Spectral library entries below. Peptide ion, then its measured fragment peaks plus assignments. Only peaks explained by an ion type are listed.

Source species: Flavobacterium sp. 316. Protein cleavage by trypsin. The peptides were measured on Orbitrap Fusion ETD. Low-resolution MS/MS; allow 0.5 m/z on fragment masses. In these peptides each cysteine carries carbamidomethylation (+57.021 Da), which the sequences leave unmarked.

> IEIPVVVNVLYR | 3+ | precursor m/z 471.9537
136.1 129 Y immonium
158.1 102 y1-NH3+
175.2 483 y1+
243.2 739 b2+
321.2 242 y2-NH3+
338.2 403 y2+
356.3 218 b3+
434.3 103 y3-NH3+
451.3 748 y3+
452.3 177 y3+ 13C
524.4 77 a5+
550.4 419 y4+
551.5 134 y4+ 13C
552.4 227 b5+
647.4 173 y5-NH3+
648.4 68 y5-NH3+ 13C
651.5 137 b6+
664.4 999 y5+
665.4 357 y5+ 13C
746.5 134 y6-NH3+
747.4 55 y6-NH3+ 13C
763.5 384 y6+
764.5 183 y6+ 13C
845.5 45 y7-NH3+
862.5 172 y7+
863.6 91 y7+ 13C
961.6 45 y8+
1058.6 34 y9+
Estimated probability: 0.99